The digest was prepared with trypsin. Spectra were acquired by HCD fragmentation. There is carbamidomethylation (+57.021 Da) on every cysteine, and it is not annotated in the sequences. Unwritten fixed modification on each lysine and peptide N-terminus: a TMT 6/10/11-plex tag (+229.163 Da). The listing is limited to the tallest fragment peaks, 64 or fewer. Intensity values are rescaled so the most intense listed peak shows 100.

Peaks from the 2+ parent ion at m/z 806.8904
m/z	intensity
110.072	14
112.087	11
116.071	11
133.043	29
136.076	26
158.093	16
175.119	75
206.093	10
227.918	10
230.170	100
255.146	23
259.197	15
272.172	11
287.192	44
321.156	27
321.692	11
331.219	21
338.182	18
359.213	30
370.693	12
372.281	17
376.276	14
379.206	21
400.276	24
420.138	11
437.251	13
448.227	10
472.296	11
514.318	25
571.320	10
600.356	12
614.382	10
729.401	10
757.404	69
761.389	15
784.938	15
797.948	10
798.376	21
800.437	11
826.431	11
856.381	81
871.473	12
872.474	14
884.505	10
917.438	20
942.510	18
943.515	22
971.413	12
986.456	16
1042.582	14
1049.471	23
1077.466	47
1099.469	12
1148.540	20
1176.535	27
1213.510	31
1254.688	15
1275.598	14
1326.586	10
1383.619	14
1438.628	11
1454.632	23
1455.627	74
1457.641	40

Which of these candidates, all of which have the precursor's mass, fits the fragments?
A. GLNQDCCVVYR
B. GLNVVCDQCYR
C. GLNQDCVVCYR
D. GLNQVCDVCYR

Choose A, GLNQDCCVVYR.

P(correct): 0.99
Peaks accounted for: 112.087 immonium R-NH3, 133.043 immonium C(cam), 136.076 immonium Y, 158.093 y1-NH3, 175.119 y1, 230.170 whole tag, 259.197 a1, 287.192 b1, 321.156 y2-NH3, 338.182 y2, 372.281 a2, 400.276 b2, 420.138 int(CCV), 437.251 y3, 514.318 b3, 757.404 b5, 798.376 precursor-NH3^2, 856.381 y6, 917.438 b6, 971.413 y7, 1049.471 a7, 1077.466 b7, 1099.469 y8, 1148.540 a8, 1176.535 b8, 1213.510 y9, 1275.598 b9, 1326.586 y10